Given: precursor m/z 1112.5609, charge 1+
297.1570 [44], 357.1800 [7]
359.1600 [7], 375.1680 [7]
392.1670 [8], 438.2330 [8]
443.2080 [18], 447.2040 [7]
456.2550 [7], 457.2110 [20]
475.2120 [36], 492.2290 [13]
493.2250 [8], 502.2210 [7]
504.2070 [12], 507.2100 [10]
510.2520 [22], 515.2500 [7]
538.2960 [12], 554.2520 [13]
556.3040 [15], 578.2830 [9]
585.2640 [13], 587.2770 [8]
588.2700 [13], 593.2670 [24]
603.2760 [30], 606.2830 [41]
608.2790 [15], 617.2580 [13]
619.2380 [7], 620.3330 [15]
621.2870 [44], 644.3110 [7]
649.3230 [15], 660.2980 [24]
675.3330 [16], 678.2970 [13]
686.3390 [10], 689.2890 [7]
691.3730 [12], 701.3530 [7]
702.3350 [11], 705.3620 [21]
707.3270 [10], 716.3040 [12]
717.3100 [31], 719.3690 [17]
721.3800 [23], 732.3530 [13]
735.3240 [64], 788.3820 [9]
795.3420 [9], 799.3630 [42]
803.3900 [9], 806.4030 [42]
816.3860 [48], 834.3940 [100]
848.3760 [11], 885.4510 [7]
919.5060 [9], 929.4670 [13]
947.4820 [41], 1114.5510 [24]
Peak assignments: 620.33 (y6) | 721.38 (y7 +T) | 493.23 (b4) | 621.29 (b5 +Q) | 678.30 (b6 +G) | 735.32 (b7 +G) | 834.39 (b8 +V) | 947.48 (b9 +I) | 603.28 (b5-H2O) | 660.30 (b6-H2O) | 717.31 (b7-H2O) | 816.39 (b8-H2O) | 929.47 (b9-H2O) | 707.33 (a7) | 806.40 (a8)
Best hit: EVYTQGGVIF
P(correct): 99%
Close rivals: none in contention
Calculated mass: 1111.5550 Da
Share of listed intensity explained: 42%
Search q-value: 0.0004
Source protein: DNA repair endonuclease XPF (ERCC4, Q92889)
Residues: 99-108
Measured neutral mass: 1111.554 Da
Residues whose order the peaks leave open: E1-Y3

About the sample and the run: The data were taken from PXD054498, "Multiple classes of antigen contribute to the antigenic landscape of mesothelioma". The sample material stems from Homo sapiens. Experimental condition: material: pleural effusion cells; clinical group: epithelioid malignant pleural mesothelioma; extract: HLA class I peptides (W6/32 immunoprecipitation). No protease was used to prepare these peptides. Run on Bruker Daltonics timsTOF series.